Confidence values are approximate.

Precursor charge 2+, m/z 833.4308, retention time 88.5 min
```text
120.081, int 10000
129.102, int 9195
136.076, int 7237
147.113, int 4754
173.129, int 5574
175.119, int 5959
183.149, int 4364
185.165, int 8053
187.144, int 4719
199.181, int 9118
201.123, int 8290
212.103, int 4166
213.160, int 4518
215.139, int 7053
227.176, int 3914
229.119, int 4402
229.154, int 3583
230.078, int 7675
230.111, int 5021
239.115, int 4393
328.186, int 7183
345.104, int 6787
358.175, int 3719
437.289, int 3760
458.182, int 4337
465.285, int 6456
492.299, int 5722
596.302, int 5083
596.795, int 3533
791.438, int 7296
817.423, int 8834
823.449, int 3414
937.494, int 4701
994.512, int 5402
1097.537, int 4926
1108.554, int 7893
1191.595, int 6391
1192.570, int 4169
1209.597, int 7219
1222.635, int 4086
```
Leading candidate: VLDLQDNTFTLMGAK
Confidence: 90%
Mods: none; Elemental formula: C73H120N18O24S; Monoisotopic mass: 1664.8444 Da; Mass error: +1.6 ppm; Cleavages seen: 4 of 14; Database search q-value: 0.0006
Labelled peaks: 120.081 F immonium, 129.102 y1-H2O, 147.113 y1, 185.165 a2, 201.123 y2-NH3, 213.160 b2, 328.186 b3, 1097.537 y10

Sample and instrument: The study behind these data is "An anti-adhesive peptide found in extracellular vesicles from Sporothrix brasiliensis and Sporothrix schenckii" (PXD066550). Species: Sporothrix sp. The enzyme used for digestion was trypsin. Mass spectrometer Orbitrap Exploris 480, fragmentation HCD.